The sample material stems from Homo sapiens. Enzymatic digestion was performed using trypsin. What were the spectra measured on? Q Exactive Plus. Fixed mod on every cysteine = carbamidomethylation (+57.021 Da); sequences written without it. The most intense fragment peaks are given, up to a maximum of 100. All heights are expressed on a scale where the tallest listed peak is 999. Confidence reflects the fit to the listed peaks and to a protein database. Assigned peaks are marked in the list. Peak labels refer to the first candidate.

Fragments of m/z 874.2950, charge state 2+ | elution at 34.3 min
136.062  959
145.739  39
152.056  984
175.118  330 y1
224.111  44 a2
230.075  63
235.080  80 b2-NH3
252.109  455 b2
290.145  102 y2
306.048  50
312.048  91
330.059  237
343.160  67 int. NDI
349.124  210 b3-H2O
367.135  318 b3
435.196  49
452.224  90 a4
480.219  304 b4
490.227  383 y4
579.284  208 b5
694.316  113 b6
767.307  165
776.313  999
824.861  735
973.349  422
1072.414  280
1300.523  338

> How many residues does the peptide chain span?
Peptide length = 14 residues.

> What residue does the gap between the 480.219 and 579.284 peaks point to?
Gap: 99.065 | Match: valine (V) | Residue mass: 99.068

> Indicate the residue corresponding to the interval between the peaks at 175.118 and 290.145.
gap=115.027; residue=aspartate (D); residue mass=115.027

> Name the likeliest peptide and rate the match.
HNDIVDS[+79.9663]DS[+79.9663]DAEDR [secure]

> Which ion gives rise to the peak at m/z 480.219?
The signal at m/z 480.219 corresponds to b4, namely the first 4 residues (HNDI), charge 1+.

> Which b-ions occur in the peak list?
b2, b3, b4, b5 and b6.

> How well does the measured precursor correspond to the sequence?
Calculation gives m/z 874.2958, hence an error of -1.0 ppm.